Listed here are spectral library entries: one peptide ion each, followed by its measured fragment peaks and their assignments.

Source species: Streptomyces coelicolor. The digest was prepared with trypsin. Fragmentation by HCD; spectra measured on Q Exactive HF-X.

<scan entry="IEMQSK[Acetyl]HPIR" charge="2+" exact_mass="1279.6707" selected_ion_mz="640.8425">
<masses>101.071 102.055 104.053 110.071 126.091 129.102 130.086 132.044 136.076 140.106 143.118 147.113 149.074 155.093 156.077 175.119 175.135 185.092 211.602 215.139 215.163 216.098 228.135 233.096 243.081 243.133 258.145 260.106 272.169 273.135 288.202 301.130 308.171 310.176 322.186 334.186 347.137 368.230 371.139 374.175 385.255 389.149 390.229 391.197 395.204 445.252 445.747 454.259 482.264 502.261 504.298 505.289 506.234 510.771 519.779 522.225 522.314 530.305 566.783 570.300 575.294 584.301 589.277 610.336 622.834 626.314 632.329 654.301 667.363 673.386 684.351 692.420 701.368 744.428 759.374 762.432 779.451 783.345 855.444 859.449 868.436 882.485 889.494 890.485 894.492 895.492 896.425 901.464 907.510 911.464 958.522 997.548 1020.517 1021.516 1038.551 1098.608 1099.598 1149.585 1150.566 1167.591</masses>
<heights>91 61 205 318 482 75 40 221 49 44 37 80 116 40 62 389 24 36 31 688 25 26 24 51 79 929 28 186 25 38 53 42 26 26 94 22 22 34 50 63 999 34 49 53 35 116 165 67 27 107 24 35 28 37 342 22 535 31 65 24 162 171 23 23 31 40 35 60 107 24 22 253 82 26 26 27 801 41 23 31 77 25 38 106 67 75 87 24 529 65 42 36 25 94 675 54 74 33 50 174</heights>
<ion>"Q immonium" "E immonium" "M immonium" "H immonium" "K(ac)-NH3 immonium" "" "" "" "" "" "K(ac) immonium" "" "" "" "" "y1" "" "" "" "a2" "" "int(QS)" "" "" "" "b2" "int(SK[Acetyl])" "int(MQ)" "" "" "y2" "" "int(K[Acetyl]H)" "" "" "" "int(MQS)" "y3-NH3" "int(EMQ-H2O)" "b3" "y3" "int(EMQ)" "y6²⁺" "" "int(SK[Acetyl]H)" "y7-H2O²⁺" "y7-NH3²⁺" "y7²⁺" "" "" "" "y4-NH3" "" "y8-H2O²⁺" "y8²⁺" "" "y4" "" "" "" "y9-H2O²⁺" "y9²⁺" "" "" "" "" "parent-NH3²⁺" "" "" "" "" "y5" "" "" "b6" "y6-NH3" "y6" "" "" "" "a7" "" "y7-H2O" "y7-NH3" "" "" "b7" "" "y7" "" "" "" "" "y8-NH3" "y8" "" "" "y9-H2O" "y9-NH3" "y9"</ion>
</scan>
Conf.: 99%

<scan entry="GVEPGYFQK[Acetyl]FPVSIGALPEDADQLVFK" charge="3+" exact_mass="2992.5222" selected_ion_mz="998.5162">
<masses>102.055 107.967 120.081 126.091 129.063 129.102 130.086 136.076 147.113 155.081 157.097 163.112 169.133 171.112 173.128 197.128 199.107 201.123 227.102 242.149 258.144 266.149 284.160 286.138 294.181 299.170 301.186 311.172 318.144 329.181 342.129 379.234 393.249 413.165 424.254 428.211 429.174 442.266 446.239 454.266 456.239 465.210 506.331 510.183 525.307 527.286 528.192 543.236 545.217 553.784 572.287 575.280 576.242 581.292 593.274 597.303 603.275 610.295 617.372 634.391 637.832 638.240 638.397 642.313 656.250 682.359 722.335 741.335 746.353 749.422 750.335 751.328 752.312 763.376 769.333 820.454 840.406 851.374 868.402 874.406 878.403 882.449 892.418 910.445 935.479 1015.478 1039.489 1048.507 1064.523 1106.565 1161.577 1175.594 1177.581 1178.567 1193.601 1195.577 1274.659 1345.701 1391.715 1402.713</masses>
<heights>52 38 160 124 34 250 32 42 79 27 279 44 197 44 75 84 93 76 111 76 132 197 119 118 187 43 30 52 54 76 93 43 73 64 35 40 28 38 117 71 36 36 64 28 58 36 151 39 29 33 28 32 36 432 88 38 139 40 37 132 48 29 48 31 103 63 30 65 28 57 89 79 33 151 184 89 27 31 158 51 41 45 34 244 140 37 61 107 80 77 999 37 38 30 30 247 63 26 40 86</heights>
<ion>"E immonium" "" "F immonium" "K(ac)-NH3 immonium" "" "a2" "y1-NH3" "Y immonium" "y1" "int(PG)" "b2" "" "" "int(IG)" "int(SI-CO)" "y3²⁺" "int(EP-CO)" "int(SI)" "int(EP)" "int(QL)" "a3" "int(PVS-H2O)" "int(PVS)" "b3" "y2" "int(QK[Acetyl])" "" "" "int(PGY)" "int(SIGA)" "int(PED)" "" "y3" "int(PEDA)" "" "int(ADQL)" "" "" "int(FQK[Acetyl])" "int(PVSIG)" "" "int(PGYF)" "y4" "" "" "" "int(PEDAD)" "" "" "" "y10-H2O²⁺" "a6" "" "y10²⁺" "int(PGYFQ)" "" "b6" "" "" "y5" "y11²⁺" "" "" "" "int(PEDADQ)" "" "" "" "" "y6" "" "" "" "int(PGYFQK[Acetyl])" "" "y7" "" "" "" "" "b8" "" "" "" "y8" "" "" "b9" "y9" "" "y10" "" "" "" "" "b10" "y11" "y12" "" "y13"</ion>
</scan>
Conf.: 99%

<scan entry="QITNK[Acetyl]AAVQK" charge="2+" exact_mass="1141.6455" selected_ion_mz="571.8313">
<masses>101.071 102.056 110.071 126.091 127.087 129.066 129.102 130.087 131.081 133.061 136.076 143.119 147.113 159.076 169.134 173.128 175.119 196.144 197.129 200.104 201.123 214.155 216.098 224.139 225.124 226.118 226.156 228.134 239.151 240.134 242.114 242.150 244.130 244.165 246.182 249.160 251.151 257.161 258.144 270.108 275.171 285.156 287.134 298.096 299.174 326.171 327.169 353.143 370.174 371.153 374.239 376.210 386.201 388.185 404.195 411.181 413.764 426.751 427.242 428.233 435.265 439.234 440.214 445.277 451.265 457.239 492.284 510.256 511.247 516.313 528.279 540.787 541.252 549.793 553.786 554.316 562.831 601.371 609.334 610.321 611.307 612.299 627.354 654.340 655.342 680.374 686.421 751.409 753.405 754.410 766.380 800.463 826.521 850.487 854.452 855.458 857.475 869.525 884.490 901.510</masses>
<heights>369 82 310 814 749 289 842 323 211 78 391 100 692 195 124 147 261 366 550 101 120 999 137 154 110 174 98 130 84 118 167 277 169 264 76 244 109 293 501 291 376 144 160 329 79 131 80 154 86 122 279 75 146 102 390 219 111 128 97 120 156 81 126 358 98 153 103 115 127 468 150 122 232 301 77 161 400 76 129 418 173 192 101 291 414 166 229 307 154 321 75 217 101 153 177 578 78 112 92 677</heights>
<ion>"a1" "" "" "K(ac)-NH3 immonium" "" "" "y1-H2O" "y1-NH3" "" "" "" "K(ac) immonium" "y1" "" "" "" "" "" "" "" "" "a2" "" "b2-H2O" "b2-NH3" "" "" "" "" "" "" "b2" "" "" "" "" "" "y2-H2O" "y2-NH3" "" "y2" "" "" "" "int(AVQ)" "b3-NH3" "" "" "" "" "y3" "b7-H2O²⁺" "int(TNK[Acetyl])" "" "" "" "" "" "" "" "" "b4-H2O" "b4-NH3" "y4" "" "b4" "" "" "" "y5" "" "" "" "" "" "" "" "" "b5-H2O" "b5-NH3" "" "" "" "" "" "b6-H2O" "y6" "b7-H2O" "" "" "" "y7" "" "" "" "" "" "" "y8-NH3" "y8"</ion>
</scan>
Conf.: 99%

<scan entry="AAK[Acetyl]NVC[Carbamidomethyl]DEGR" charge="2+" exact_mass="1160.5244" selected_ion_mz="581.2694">
<masses>110.072 112.087 115.087 126.091 129.103 143.081 143.118 158.092 160.108 171.113 175.119 186.124 188.139 199.107 214.119 215.114 225.123 232.140 240.134 242.149 257.160 268.130 270.144 285.155 295.177 313.186 343.171 356.188 356.230 361.182 382.209 384.229 405.108 410.198 427.227 428.223 455.260 476.209 481.275 498.302 501.721 509.273 510.230 526.299 618.228 619.214 636.240 646.224 735.308 745.290 815.304 831.341 832.325 849.351 860.319 991.426 1002.431 1019.457 1030.426 1090.495 1101.457</masses>
<heights>25 11 157 999 33 131 119 22 83 16 61 15 17 13 14 12 18 174 51 85 13 27 29 213 26 323 23 44 12 238 29 57 18 19 54 10 15 122 31 12 38 14 61 39 20 46 515 18 371 22 13 10 144 725 90 13 20 129 41 11 44</heights>
<ion>"" "R-NH3 immonium" "a2" "K(ac)-NH3 immonium" "" "b2" "K(ac) immonium" "y1-NH3" "" "" "y1" "int(NV-CO)" "" "" "int(NV)" "y2-NH3" "" "y2" "" "int(AK[Acetyl])" "int(K[Acetyl]N-CO)" "" "" "int(K[Acetyl]N)" "b3-H2O" "b3" "y3-H2O" "" "" "y3" "" "" "int(C[Carbamidomethyl]DE)" "b4-NH3" "b4" "" "int(AK[Acetyl]NV)" "y4" "" "a5" "y8-NH3²⁺" "b5-NH3" "y8²⁺" "b5" "y5-H2O" "y5-NH3" "y5" "" "y6" "" "" "y7-H2O" "y7-NH3" "y7" "" "" "y8-NH3" "y8" "" "y9" ""</ion>
</scan>
Conf.: 99%

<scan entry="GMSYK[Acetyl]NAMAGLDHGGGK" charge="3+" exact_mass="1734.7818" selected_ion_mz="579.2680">
<masses>101.071 104.053 110.071 113.071 120.081 126.091 127.086 129.102 130.087 136.076 141.065 143.118 147.113 158.092 161.074 167.055 171.112 175.090 175.118 181.097 186.087 189.069 200.139 203.085 204.134 207.112 223.107 226.118 228.134 240.133 251.102 253.092 258.089 261.155 268.130 272.169 276.101 285.155 317.126 318.177 327.139 334.175 339.164 355.068 356.192 357.067 370.687 393.159 394.208 395.204 403.196 406.206 421.207 423.200 433.211 437.225 448.222 455.236 466.241 471.723 487.905 494.233 507.246 519.254 535.237 551.252 552.247 564.269 564.762 570.260 588.275 606.286 636.279 640.807 641.302 649.318 650.313 665.309 683.340 699.384 722.355 723.346 730.852 735.353 737.335 740.368 759.311 766.354 774.366 775.379 776.337 777.327 793.396 794.367 811.405 924.422 942.444 1013.483 1110.502 1127.524</masses>
<heights>27 291 234 999 64 796 65 145 41 424 46 133 72 80 514 22 28 64 76 25 79 278 46 45 46 49 336 26 24 47 67 26 54 46 58 27 96 157 47 165 23 82 28 24 134 31 75 28 28 27 34 84 117 33 24 37 35 276 38 52 23 30 35 30 25 23 37 51 24 186 36 69 34 28 38 92 38 22 73 38 61 26 22 22 22 416 23 22 27 24 36 36 66 40 497 33 203 133 32 147</heights>
<ion>"" "M immonium" "H immonium" "" "" "K(ac)-NH3 immonium" "" "y1-H2O" "y1-NH3" "Y immonium" "" "K(ac) immonium" "y1" "int(NA-CO)" "a2" "" "int(GL)" "int(AM-CO)" "" "" "int(NA)" "b2" "" "int(AM)" "y2" "" "int(SY-CO)" "" "" "" "int(SY)" "int(DH)" "b3-H2O" "y3" "" "" "b3" "int(K[Acetyl]N)" "int(NAM)" "y4" "" "int(YK[Acetyl])" "" "" "int(K[Acetyl]NA)" "" "y8²⁺" "" "" "" "int(SYK[Acetyl]-H2O)" "y9²⁺" "int(SYK[Acetyl])" "int(GLDH)" "" "" "" "y5" "" "y10²⁺" "" "" "y11²⁺" "int(YK[Acetyl]NA)" "" "" "y6-H2O" "y12²⁺" "" "y6" "" "" "" "y13-NH3²⁺" "" "y13²⁺" "" "" "y7" "" "y8-H2O" "y8-NH3" "y14²⁺" "" "" "y8" "" "" "y15²⁺" "" "b7-H2O" "b7-NH3" "y9-H2O" "" "y9" "" "y10" "y11" "y12-NH3" "y12"</ion>
</scan>
Conf.: 99%